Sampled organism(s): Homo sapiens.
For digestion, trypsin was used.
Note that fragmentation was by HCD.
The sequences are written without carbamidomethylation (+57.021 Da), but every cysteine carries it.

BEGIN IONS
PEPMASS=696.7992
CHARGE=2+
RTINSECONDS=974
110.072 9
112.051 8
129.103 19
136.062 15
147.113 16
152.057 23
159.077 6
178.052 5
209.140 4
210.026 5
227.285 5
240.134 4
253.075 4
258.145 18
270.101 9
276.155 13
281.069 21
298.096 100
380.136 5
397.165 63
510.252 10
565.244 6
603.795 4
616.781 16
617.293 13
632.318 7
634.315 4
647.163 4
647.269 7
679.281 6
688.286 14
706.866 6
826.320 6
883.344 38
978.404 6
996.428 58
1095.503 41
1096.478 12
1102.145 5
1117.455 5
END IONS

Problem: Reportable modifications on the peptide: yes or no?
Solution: No reportable modification.

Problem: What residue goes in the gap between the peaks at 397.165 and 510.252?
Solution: They sit 113.087 apart, and that matches leucine or isoleucine (L/I) (residue mass 113.084).

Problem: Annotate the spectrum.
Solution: {"110.072": "Imm-H", "129.103": "y1-H2O", "147.113": "y1", "159.077": "int. GT", "258.145": "y2-H2O", "270.101": "a2", "276.155": "y2", "298.096": "b2", "397.165": "b3", "510.252": "b4", "565.244": "y5", "616.781": "y11²⁺", "688.286": "precursor-NH3²⁺", "826.320": "y7", "883.344": "y8", "996.428": "y9", "1095.503": "y10"}

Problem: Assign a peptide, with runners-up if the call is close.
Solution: CHVIGTCSSDEK
Certainty: 99%

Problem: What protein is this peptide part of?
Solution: Prostaglandin reductase 3 (PTGR3, Q8N4Q0), residues 198 to 209.

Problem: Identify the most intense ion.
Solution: The peak at m/z 298.096 comes from b2, that is, the first 2 residues (CH), charge 1+.

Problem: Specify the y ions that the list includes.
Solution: y1, y2, y5, y7, y8, y9, y10 and y11.